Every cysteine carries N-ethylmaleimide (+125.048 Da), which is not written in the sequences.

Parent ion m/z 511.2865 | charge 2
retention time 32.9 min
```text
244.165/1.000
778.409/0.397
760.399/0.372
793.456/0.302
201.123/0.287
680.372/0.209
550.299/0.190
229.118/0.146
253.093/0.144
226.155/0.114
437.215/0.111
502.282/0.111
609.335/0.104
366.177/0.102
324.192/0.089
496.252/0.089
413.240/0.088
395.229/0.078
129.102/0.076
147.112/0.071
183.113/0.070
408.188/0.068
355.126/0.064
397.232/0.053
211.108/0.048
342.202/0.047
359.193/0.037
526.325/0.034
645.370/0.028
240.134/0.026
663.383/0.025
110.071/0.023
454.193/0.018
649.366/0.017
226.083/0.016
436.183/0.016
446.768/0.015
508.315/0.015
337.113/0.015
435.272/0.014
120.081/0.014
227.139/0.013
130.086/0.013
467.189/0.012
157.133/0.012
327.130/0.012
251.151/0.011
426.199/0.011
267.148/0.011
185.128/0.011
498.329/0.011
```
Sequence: EVLAIHDPK
Confidence: 0.99
Modifications: none
Elemental formula: C46H76N12O14
Theoretical neutral mass: 1020.5604 Da
Intensity explained: 88%
Backbone bonds with an ion: 8 of 8
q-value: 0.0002
Observed mass: 1020.558 Da
Stretches of unproven order: none
Fragment annotation: 147.112 y1 | 244.165 y2 | 359.193 y3 | 496.252 y4 | 609.335 y5 | 680.372 y6 | 793.456 y7 | 397.232 y7++ | 446.768 y8++ | 229.118 b2 | 342.202 b3 | 413.240 b4 | 526.325 b5 | 663.383 b6 | 778.409 b7 | 129.102 y1-H2O | 130.086 y1-NH3 | 226.155 y2-H2O | 227.139 y2-NH3 | 211.108 b2-H2O | 324.192 b3-H2O | 395.229 b4-H2O | 508.315 b5-H2O | 645.370 b6-H2O | 760.399 b7-H2O | 201.123 a2 | 498.329 a5 | 502.282 precursor-H2O++ | 157.133 internal-LA-CO | 185.128 internal-LA | 251.151 internal-IH | 253.093 internal-HD | 366.177 internal-IHD | 435.272 internal-LAIH | 437.215 internal-AIHD | 110.071 immonium H

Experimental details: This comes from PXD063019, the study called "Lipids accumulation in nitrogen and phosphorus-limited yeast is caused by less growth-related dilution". Species in the dataset: Yarrowia lipolytica and Rhodotorula toruloides. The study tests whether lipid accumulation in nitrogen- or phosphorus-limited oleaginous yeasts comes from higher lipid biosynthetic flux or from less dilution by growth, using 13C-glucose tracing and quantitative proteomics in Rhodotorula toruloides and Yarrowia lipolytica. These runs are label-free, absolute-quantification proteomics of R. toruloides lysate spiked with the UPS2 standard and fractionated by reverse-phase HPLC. Protein digestion was performed with trypsin. The data were collected using HCD fragmentation.